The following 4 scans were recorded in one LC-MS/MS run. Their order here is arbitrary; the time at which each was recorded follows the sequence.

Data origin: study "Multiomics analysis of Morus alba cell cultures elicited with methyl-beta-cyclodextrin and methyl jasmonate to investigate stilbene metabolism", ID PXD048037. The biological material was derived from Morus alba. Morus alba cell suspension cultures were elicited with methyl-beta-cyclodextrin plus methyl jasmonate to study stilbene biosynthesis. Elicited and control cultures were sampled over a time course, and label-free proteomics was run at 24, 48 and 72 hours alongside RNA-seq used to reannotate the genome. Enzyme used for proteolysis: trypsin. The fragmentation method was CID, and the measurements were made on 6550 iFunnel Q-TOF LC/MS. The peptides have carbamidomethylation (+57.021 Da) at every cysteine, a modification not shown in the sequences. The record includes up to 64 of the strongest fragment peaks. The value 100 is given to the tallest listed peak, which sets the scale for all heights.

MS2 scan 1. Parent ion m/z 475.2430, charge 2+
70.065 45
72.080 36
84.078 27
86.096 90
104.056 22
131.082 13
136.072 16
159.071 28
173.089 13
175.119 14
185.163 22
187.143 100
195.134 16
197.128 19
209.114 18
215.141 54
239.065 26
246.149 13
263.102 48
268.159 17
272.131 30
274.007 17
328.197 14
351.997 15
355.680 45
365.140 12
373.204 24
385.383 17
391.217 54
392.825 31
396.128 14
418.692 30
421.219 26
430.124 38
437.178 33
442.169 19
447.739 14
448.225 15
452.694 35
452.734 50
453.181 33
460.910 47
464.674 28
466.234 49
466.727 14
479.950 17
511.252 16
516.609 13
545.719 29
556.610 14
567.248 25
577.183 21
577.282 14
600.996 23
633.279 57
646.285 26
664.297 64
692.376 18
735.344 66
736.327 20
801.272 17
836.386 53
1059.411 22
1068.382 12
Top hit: ITASELCR, 99%
Ions assigned: 175.119 y1 +R, 448.225 y3 +LC, 577.282 y4 +E, 664.297 y5 +S, 735.344 y6 +A, 836.386 y7 +T, 418.692 y7 2+, 215.141 b2 +IT, 373.204 b4 +AS, 646.285 y5-H2O, 197.128 b2-H2O, 268.159 b3-H2O, 187.143 a2, 466.234 precursor-H2O 2+, 466.727 precursor-NH3 2+, 86.096 immonium L/I
Retention time: 27.3 min

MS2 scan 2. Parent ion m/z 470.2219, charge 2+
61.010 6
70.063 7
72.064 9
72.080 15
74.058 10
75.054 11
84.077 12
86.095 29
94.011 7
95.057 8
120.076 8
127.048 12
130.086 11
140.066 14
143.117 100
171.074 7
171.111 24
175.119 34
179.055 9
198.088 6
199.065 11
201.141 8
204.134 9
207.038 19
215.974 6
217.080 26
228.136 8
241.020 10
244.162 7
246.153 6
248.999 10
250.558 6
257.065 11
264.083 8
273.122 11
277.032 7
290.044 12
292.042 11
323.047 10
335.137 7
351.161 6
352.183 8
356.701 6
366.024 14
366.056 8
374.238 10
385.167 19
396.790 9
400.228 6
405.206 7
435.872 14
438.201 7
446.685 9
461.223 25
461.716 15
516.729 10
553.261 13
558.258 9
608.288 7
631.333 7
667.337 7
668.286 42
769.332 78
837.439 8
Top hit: GITDCFAR, 95%
Ions assigned: 175.119 y1 +R, 246.153 y2 +A, 553.261 y4 +CF, 668.286 y5 +D, 769.332 y6 +T, 385.167 y6 2+, 171.111 b2 +GI, 143.117 a2, 244.162 a3, 461.223 precursor-H2O 2+, 461.716 precursor-NH3 2+, 217.080 int. TD, 86.095 immonium L/I
Retention time: 38.0 min

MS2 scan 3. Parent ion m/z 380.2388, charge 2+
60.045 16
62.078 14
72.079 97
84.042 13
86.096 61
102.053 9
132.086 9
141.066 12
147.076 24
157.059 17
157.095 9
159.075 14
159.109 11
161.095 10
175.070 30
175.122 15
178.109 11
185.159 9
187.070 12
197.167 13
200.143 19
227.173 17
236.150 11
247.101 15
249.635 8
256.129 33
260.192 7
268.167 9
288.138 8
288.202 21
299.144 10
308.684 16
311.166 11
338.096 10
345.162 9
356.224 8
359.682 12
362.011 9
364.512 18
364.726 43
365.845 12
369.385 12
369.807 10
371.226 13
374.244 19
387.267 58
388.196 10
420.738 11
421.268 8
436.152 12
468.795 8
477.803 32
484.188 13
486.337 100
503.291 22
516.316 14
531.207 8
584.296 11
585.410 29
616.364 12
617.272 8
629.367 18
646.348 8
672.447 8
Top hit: SSVVVLR, 99%
Ions assigned: 175.122 y1 +R, 288.202 y2 +L, 387.267 y3 +V, 486.337 y4 +V, 585.410 y5 +V, 672.447 y6 +S, 175.070 b2 +SS, 157.059 b2-H2O, 256.129 b3-H2O, 60.045 a1, 147.076 a2, 72.079 immonium V, 86.096 immonium L/I
Retention time: 33.5 min

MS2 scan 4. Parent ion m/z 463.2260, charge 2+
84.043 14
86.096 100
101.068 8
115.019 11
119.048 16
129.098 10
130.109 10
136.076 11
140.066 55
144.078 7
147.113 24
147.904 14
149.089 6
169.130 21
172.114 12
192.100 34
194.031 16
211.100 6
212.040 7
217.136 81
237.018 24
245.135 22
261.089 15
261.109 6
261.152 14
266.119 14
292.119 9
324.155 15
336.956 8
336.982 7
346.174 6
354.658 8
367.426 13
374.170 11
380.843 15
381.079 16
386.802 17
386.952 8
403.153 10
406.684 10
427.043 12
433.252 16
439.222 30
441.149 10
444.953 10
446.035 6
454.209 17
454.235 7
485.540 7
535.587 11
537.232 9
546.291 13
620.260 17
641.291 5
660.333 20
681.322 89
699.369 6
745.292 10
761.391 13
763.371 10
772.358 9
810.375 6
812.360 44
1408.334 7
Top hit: LMEYQNK, 98%
Ions assigned: 147.113 y1 +K, 261.152 y2 +N, 681.322 y5 +EYQ, 812.360 y6 +M, 406.684 y6 2+, 245.135 b2 +LM, 374.170 b3 +E, 537.232 b4 +Y, 217.136 a2, 346.174 a3, 84.043 immonium E-H2O, 86.096 immonium L/I, 136.076 immonium Y
Retention time: 17.5 min